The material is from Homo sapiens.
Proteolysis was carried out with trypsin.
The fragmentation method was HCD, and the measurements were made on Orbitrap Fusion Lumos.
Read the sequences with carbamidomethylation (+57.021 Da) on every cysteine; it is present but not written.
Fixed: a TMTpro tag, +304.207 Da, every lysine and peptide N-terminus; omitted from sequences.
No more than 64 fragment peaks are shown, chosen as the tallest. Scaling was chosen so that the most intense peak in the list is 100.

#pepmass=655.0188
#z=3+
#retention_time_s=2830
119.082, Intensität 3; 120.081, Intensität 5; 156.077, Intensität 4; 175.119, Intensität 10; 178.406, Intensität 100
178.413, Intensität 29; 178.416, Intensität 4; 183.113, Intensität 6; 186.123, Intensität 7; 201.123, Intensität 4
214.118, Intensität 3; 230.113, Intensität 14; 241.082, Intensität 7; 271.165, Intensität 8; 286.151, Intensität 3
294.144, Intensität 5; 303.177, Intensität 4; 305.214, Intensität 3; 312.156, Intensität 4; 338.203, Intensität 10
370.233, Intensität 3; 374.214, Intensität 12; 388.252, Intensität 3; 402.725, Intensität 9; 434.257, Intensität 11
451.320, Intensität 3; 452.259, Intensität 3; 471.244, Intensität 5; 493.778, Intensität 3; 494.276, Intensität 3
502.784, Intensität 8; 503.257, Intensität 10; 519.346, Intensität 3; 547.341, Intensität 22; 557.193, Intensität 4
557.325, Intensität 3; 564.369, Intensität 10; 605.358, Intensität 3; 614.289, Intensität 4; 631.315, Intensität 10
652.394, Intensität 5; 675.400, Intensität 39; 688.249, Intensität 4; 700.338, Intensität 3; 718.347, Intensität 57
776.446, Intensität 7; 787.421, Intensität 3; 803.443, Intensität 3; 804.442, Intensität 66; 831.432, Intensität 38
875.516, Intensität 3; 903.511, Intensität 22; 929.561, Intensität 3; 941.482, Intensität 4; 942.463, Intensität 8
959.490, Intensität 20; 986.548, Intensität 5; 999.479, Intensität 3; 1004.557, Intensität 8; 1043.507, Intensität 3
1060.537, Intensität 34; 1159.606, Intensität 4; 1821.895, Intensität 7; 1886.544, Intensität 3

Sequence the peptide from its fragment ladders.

The precursor ion at m/z 655.0188 carries charge 3+, so its neutral mass is 1962.035 Da.

y-ion series, C-terminus onward, starting at 19.018 (water plus a proton):
y1 175.119: +156.101 = R
y2 303.177: +128.058 = Q
y3 374.214: +71.037 = A
y4 503.257: +129.043 = E
y5 631.315: +128.058 = Q
y6 718.347: +87.032 = S
y7 831.432: +113.085 = L/I
y8 959.490: +128.058 = Q
y9 1060.537: +101.047 = T
y10 1159.606: +99.069 = V
Final y -> MH+: 803.44 = an open gap

b ladder from the N-terminus, baseline proton = 1.007:
b1 434.257: +433.250 = maybe E, after taking off the terminal +304.21
b2 547.341: +113.084 = L/I
b3 675.400: +128.059 = Q
b4 804.442: +129.042 = E
b5 903.511: +99.069 = V
b6 1004.557: +101.046 = T

These steps get as far as <gap 433.250>LQEVTQLSQEAQR, leaving the gaps open. L = Leu or Ile.

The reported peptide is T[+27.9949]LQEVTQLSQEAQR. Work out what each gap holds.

- [+304.2071]-T[+27.9949]: calculated 433.250, observed 433.250
Peptide mass: 1962.034 Da (calculated).

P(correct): 0.90
Ion assignments:
175.119: y1
183.113: internal VT-18
201.123: internal VT
230.113: internal TQ
286.151: y2-17
303.177: y2
305.214: intact tag
374.214: y3
434.257: b1
471.244: y8-18^2
503.257: y4
519.346: a2
547.341: b2
614.289: y5-17
631.315: y5
675.400: b3
700.338: y6-18
718.347: y6
776.446: a4
787.421: b4-17
804.442: b4
831.432: y7
875.516: a5
903.511: b5
941.482: y8-18
942.463: y8-17
959.490: y8
986.548: b6-18
1004.557: b6
1043.507: y9-17
1060.537: y9
1159.606: y10